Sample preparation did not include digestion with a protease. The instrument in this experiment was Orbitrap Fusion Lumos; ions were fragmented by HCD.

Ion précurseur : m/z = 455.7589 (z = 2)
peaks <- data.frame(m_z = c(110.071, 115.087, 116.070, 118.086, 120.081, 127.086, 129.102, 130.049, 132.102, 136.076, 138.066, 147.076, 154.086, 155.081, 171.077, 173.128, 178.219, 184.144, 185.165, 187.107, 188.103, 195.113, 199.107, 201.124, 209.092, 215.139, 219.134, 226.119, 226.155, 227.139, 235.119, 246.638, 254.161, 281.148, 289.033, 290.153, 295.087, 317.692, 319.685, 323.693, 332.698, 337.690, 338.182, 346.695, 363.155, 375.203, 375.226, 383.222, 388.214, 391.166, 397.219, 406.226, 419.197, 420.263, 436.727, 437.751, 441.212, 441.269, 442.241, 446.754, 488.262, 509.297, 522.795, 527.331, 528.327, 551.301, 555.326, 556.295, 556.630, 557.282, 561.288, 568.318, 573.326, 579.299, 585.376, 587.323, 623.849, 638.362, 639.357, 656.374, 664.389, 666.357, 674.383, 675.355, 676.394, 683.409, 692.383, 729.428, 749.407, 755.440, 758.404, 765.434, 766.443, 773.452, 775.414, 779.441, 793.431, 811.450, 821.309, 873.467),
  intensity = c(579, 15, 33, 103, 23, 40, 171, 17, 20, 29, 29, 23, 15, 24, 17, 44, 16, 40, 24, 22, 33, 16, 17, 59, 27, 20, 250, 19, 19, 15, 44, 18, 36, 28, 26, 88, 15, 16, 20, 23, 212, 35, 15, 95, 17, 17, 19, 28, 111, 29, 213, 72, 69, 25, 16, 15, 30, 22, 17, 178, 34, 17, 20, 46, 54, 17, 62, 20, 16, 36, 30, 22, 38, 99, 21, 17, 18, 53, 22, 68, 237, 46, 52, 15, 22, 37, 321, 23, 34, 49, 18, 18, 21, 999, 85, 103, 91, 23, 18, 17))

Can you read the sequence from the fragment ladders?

The precursor, m/z 455.7589 with charge state 2+, has neutral mass 909.503 Da.

y ions in order from the C-terminus, measured from water plus a proton (19.018):
y1 118.086: +99.068 = V
y2 219.134: +101.048 = T
y ion 676.394: +457.260 = an unread stretch
y ion 773.452: +97.058 = P
MH+ - last y ion: 137.06 = H

b ladder (N-terminus first), start = proton (1.007):
b2 235.119: +234.112 = a gap (could be A + Y, or F + S, or H + P, in either order)
b ion 579.299: +344.180 = an unread stretch
b ion 692.383: +113.084 = L/I
b ion 793.431: +101.048 = T
What is left from the last b ion to MH+ less water: 99.07 = V

The steps fix HP{344.180}LTV, where a mass stands for residues that they leave open. Mass does not tell L from I, so L stands for either.

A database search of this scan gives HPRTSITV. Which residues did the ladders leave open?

RTS accounts for the 344.180 gap (calc. 344.181).
The whole peptide comes to 909.503 Da, against 909.503 measured.

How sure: secure
Peaks accounted for: {"110.071": "immonium H", "118.086": "y1", "201.124": "y2-H2O", "215.139": "int IT", "219.134": "y2", "235.119": "b2", "246.638": "b4++", "254.161": "int PR", "281.148": "b5-H2O++", "290.153": "b5++", "337.690": "b6-H2O++", "338.182": "b6-NH3++", "346.695": "b6++", "388.214": "b7-H2O++", "397.219": "b7++", "442.241": "int PRTS", "446.754": "prec-H2O++", "551.301": "a5", "555.326": "int PRTSI", "561.288": "b5-H2O", "579.299": "b5", "656.374": "int PRTSIT", "664.389": "a6", "675.355": "b6-NH3", "676.394": "y6", "692.383": "b6", "755.440": "y7-H2O", "765.434": "a7", "773.452": "y7", "775.414": "b7-H2O", "793.431": "b7"}